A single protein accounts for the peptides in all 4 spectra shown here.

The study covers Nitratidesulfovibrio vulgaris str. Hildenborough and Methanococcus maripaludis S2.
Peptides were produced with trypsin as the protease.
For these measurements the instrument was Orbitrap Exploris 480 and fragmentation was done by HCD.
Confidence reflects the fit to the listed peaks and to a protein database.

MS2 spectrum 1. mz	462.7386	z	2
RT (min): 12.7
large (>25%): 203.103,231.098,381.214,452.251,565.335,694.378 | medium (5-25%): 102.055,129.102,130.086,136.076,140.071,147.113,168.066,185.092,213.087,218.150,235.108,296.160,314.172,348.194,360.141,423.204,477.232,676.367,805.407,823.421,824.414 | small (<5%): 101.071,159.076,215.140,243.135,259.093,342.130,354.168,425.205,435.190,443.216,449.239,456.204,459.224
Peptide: TEEIAYAK [very high]
Fragment assignments:
* 102.055 = imm E
* 129.102 = y1-H2O
* 130.086 = y1-NH3
* 136.076 = imm Y
* 147.113 = y1
* 203.103 = a2
* 213.087 = b2-H2O
* 215.140 = int(EI-CO)
* 218.150 = y2
* 231.098 = b2
* 235.108 = int(AY)
* 243.135 = int(EI)
* 259.093 = int(EE)
* 296.160 = int(EIA-H2O)
* 314.172 = int(EIA)
* 342.130 = b3-H2O
* 348.194 = int(IAY)
* 360.141 = b3
* 381.214 = y3
* 443.216 = int(EEIA)
* 452.251 = y4
* 477.232 = int(EIAY)
* 565.335 = y5
* 676.367 = y6-H2O
* 694.378 = y6
* 805.407 = y7-H2O
* 823.421 = y7

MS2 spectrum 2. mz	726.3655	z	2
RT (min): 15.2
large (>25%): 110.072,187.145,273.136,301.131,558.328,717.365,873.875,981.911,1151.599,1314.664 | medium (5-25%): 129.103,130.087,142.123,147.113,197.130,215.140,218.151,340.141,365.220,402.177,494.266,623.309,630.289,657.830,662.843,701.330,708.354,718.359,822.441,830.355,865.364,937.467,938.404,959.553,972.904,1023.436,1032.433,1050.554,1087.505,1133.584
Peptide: HYTIDAKEEFAK [very high]
Fragment assignments:
* 110.072 = imm H
* 129.103 = y1-H2O
* 130.087 = y1-NH3
* 147.113 = y1
* 187.145 = int(TI-CO)
* 197.130 = int(TI-H2O)
* 215.140 = int(TI)
* 218.151 = y2
* 273.136 = a2
* 301.131 = b2
* 365.220 = y3
* 402.177 = b3
* 494.266 = y4
* 623.309 = y5
* 630.289 = b5
* 657.830 = y11(2+)
* 701.330 = b6
* 717.365 = precursor-H2O(2+)
* 822.441 = y7
* 937.467 = y8
* 1050.554 = y9
* 1087.505 = b9
* 1133.584 = y10-H2O
* 1151.599 = y10
* 1314.664 = y11

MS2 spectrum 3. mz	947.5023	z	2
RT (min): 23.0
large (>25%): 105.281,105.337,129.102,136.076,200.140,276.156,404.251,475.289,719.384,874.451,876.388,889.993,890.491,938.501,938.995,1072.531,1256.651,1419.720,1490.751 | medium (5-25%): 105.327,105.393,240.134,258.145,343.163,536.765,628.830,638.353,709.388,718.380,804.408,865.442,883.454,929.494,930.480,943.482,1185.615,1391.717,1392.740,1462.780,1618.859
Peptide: DLNLTRTEEIAYAKEK [very high]
Fragment assignments:
* 129.102 = y1-H2O
* 136.076 = imm Y
* 200.140 = int(AK)
* 258.145 = y2-H2O
* 276.156 = y2
* 343.163 = b3
* 404.251 = y3
* 475.289 = y4
* 536.765 = b9(2+)
* 628.830 = b11(2+)
* 638.353 = y5
* 709.388 = y6
* 865.442 = b15-H2O(2+)
* 874.451 = b15(2+)
* 889.993 = y15(2+)
* 890.491 = y15(2+) 13C
* 938.501 = precursor-H2O(2+)
* 938.995 = precursor-NH3(2+)
* 943.482 = b8
* 1072.531 = b9
* 1185.615 = b10
* 1256.651 = b11
* 1391.717 = a12
* 1419.720 = b12
* 1490.751 = b13
* 1618.859 = b14

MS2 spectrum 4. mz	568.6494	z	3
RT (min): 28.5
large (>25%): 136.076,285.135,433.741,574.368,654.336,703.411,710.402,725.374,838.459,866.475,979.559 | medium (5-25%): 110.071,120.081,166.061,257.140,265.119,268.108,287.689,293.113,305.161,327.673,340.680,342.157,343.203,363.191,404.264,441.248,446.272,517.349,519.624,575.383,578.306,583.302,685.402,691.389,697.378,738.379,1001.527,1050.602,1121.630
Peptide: FHGLQAAIYEGLTRK [very high]
Fragment assignments:
* 110.071 = imm H
* 120.081 = imm F
* 136.076 = imm Y
* 257.140 = a2
* 265.119 = int(YE-CO)
* 285.135 = b2
* 287.689 = y5(2+)
* 293.113 = int(YE)
* 327.673 = b6(2+)
* 342.157 = b3
* 343.203 = y6-H2O(2+)
* 363.191 = b7(2+)
* 404.264 = y3
* 433.741 = y7(2+)
* 517.349 = y4
* 519.624 = y14(3+)
* 574.368 = y5
* 583.302 = b5
* 654.336 = b6
* 685.402 = y6-H2O
* 697.378 = a7
* 703.411 = y6
* 710.402 = y13(2+)
* 725.374 = b7
* 838.459 = b8
* 866.475 = y7
* 979.559 = y8
* 1001.527 = b9
* 1050.602 = y9
* 1121.630 = y10

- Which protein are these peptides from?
  Argininosuccinate synthase (argG, P61527, Methanococcus maripaludis).

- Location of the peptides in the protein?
  HYTIDAKEEFAK (60-71), DLNLTRTEEIAYAKEK (147-162), TEEIAYAK (153-160), FHGLQAAIYEGLTRK (383-397).

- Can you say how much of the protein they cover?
  The sequence coverage is 43 of 397 residues, equal to 11%.